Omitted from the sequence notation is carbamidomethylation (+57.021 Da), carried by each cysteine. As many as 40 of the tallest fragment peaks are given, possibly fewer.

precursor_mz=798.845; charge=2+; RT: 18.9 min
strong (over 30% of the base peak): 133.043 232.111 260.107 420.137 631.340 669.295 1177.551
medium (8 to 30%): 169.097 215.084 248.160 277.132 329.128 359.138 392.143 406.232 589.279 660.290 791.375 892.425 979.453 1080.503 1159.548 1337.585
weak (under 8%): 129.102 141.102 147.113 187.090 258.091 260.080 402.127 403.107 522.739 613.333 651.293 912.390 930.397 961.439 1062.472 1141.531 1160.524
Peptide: CVCPTSTCPGASATK, probability 0.99
PTMs: only the fixed ones; Intensity explained: 91%; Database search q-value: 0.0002; Measured neutral mass: 1595.675 Da; Stretches of unproven order: C1-V2, P9-A11, S12-A13
Explained peaks:
| m/z | ion |
|---|---|
| 129.102 | y1-H2O+ |
| 133.043 | a1+ |
| 147.113 | y1+ |
| 232.111 | a2+ |
| 248.160 | y2+ |
| 258.091 | internal CP |
| 260.107 | b2+ |
| 359.138 | internal CPT |
| 392.143 | a3+ |
| 402.127 | b3-H2O+ |
| 406.232 | y4+ |
| 420.137 | b3+ |
| 589.279 | y12++ |
| 613.333 | y7-H2O+ |
| 631.340 | y7+ |
| 660.290 | y13-H2O++ |
| 669.295 | y13++ |
| 791.375 | y8+ |
| 892.425 | y9+ |
| 961.439 | y10-H2O+ |
| 979.453 | y10+ |
| 1080.503 | y11+ |
| 1159.548 | y12-H2O+ |
| 1160.524 | y12-NH3+ |
| 1177.551 | y12+ |
| 1337.585 | y13+ |

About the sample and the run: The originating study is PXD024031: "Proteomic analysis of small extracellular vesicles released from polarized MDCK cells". Sample from Canis lupus familiaris. Protease: trypsin. Acquisition was done on Q Exactive.